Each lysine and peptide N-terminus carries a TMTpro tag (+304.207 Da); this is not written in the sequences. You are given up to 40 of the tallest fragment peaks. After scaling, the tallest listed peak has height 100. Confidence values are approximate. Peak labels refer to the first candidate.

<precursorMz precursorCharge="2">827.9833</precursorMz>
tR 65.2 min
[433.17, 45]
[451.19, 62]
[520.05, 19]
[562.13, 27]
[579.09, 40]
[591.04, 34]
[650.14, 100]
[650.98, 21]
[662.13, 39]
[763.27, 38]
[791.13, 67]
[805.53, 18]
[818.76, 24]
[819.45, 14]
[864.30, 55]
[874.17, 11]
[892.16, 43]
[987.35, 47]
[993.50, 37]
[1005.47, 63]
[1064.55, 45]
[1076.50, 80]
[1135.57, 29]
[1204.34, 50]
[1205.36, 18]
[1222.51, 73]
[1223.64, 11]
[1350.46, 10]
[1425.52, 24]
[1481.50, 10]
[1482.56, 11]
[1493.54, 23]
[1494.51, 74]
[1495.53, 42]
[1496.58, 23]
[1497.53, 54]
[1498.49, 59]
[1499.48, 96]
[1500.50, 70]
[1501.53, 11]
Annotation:
y1 451.19
y2 579.09
y3 650.14
y4 763.27
y5 864.30
y6 993.50
y7 1064.55
y8 1135.57
y9 1222.51
b2 520.05
b3 591.04
b4 662.13
b5 791.13
b6 892.16
b7 1005.47
b8 1076.50
b9 1204.34
y2-NH3 562.13
b6-H2O 874.17
b7-H2O 987.35
b1 or y1-H2O 433.17
p-H2O 2+ 818.76
y3 iso1 650.98
b9 iso1 1205.36
y9 iso1 1223.64
Best match: QSAAETIAQK
Match probability: 99%
Modified residues: only the fixed ones; Formula: C59[13C]14H125N15[15N]4O23; Mass error: -1.6 ppm; Bonds covered: 9 of 9; Measured neutral mass: 1653.952 Da

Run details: The biological source of the sample is Bacillus phage SPO1. Experimental condition: material: phage-infected cell lysate; extract: soluble protein after heat treatment (PISA); multiplexed conditions: buffer control, 3′3′-cGAMP 200 µM, 3′3′-cGG 200 µM; heat gradient 48–58 °C. The proteins were cleaved with trypsin. Spectra were recorded on Orbitrap Eclipse using CID fragmentation. Fragment masses are of low resolution, good to about 0.5 m/z.